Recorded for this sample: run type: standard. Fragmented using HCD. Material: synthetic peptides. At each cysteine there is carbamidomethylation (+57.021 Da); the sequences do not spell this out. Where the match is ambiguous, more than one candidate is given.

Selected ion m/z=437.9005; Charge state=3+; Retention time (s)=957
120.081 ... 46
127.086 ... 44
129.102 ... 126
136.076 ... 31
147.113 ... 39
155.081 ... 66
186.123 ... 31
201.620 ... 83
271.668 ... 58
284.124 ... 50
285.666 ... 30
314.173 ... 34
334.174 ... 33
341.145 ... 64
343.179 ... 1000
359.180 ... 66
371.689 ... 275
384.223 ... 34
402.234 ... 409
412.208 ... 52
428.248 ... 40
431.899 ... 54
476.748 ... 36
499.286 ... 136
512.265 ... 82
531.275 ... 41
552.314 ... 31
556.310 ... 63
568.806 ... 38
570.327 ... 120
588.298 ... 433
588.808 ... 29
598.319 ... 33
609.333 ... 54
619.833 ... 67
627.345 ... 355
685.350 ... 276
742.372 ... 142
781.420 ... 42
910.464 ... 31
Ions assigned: 147.113 -> y1 +K, 402.234 -> y4 +PGT, 201.620 -> y4²⁺, 531.275 -> y5 +E, 588.298 -> y6 +G, 685.350 -> y7 +P, 343.179 -> y7²⁺, 742.372 -> y8 +G, 371.689 -> y8²⁺, 186.123 -> b2 +GK, 428.248 -> b4 +LE, 499.286 -> b5 +A, 570.327 -> b6 +A, 285.666 -> b6²⁺, 627.345 -> b7 +G, 314.173 -> b7²⁺, 781.420 -> b9 +PG, 910.464 -> b10 +E, 129.102 -> y1-H2O, 384.223 -> y4-H2O, 334.174 -> y7-H2O²⁺, 552.314 -> b6-H2O, 609.333 -> b7-H2O, 431.899 -> prec-H2O³⁺, 127.086 -> int. GP-CO, 155.081 -> int. GP, 284.124 -> int. PGE, 341.145 -> int. GPGE
Proposed peptides:
1. GKLEAAGPGEPGTK (99%)
Mods: none
Molecular formula: C56H94N16O20
Calculated mass: 1310.6830 Da
Mass error: -2.6 ppm
Bonds covered: 9 of 13
Precursor neutral mass: 1310.680 Da